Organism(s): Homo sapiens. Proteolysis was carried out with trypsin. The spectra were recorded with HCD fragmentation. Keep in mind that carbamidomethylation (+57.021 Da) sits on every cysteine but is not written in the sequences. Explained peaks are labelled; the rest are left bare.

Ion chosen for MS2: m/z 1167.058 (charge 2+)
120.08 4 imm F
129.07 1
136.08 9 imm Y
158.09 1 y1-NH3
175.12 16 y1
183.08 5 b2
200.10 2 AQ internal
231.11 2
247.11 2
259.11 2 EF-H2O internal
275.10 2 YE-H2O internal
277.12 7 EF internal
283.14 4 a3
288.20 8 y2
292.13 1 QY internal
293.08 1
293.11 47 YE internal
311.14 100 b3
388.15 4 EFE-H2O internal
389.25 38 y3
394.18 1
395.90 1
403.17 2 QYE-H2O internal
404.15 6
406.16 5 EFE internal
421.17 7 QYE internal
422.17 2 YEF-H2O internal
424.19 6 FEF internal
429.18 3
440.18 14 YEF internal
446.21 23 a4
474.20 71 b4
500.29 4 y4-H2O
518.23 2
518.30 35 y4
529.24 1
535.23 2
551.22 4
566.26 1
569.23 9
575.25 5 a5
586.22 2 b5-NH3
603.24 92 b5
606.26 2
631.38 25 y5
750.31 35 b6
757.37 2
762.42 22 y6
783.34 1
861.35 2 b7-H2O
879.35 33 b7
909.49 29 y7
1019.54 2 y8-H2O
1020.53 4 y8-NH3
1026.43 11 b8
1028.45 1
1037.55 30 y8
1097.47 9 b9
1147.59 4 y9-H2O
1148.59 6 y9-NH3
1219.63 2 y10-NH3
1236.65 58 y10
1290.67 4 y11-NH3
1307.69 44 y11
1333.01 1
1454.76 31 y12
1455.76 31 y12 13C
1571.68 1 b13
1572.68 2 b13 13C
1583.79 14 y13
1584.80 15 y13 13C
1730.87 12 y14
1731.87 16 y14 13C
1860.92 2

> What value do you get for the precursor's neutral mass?
Applying (m/z − 1.00728) × 2 yields 2332.101 Da.

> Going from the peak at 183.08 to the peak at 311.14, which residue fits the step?
For a gap of 128.06, the match is glutamine (Q), with residue mass 128.06.

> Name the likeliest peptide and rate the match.
[-17.0265]-QAQYEFEFAAQQFMLETLR (high)

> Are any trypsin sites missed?
The peptide contains none.

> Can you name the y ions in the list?
y1, y2, y3, y4, y5, y6, y7, y8, y10, y11, y12, y13 and y14.

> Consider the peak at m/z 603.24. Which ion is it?
The peak at m/z 603.24 comes from b5, that is, the first 5 residues (QAQYE), charge 1+.

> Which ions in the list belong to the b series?
b2, b3, b4, b5, b6, b7, b8, b9 and b13.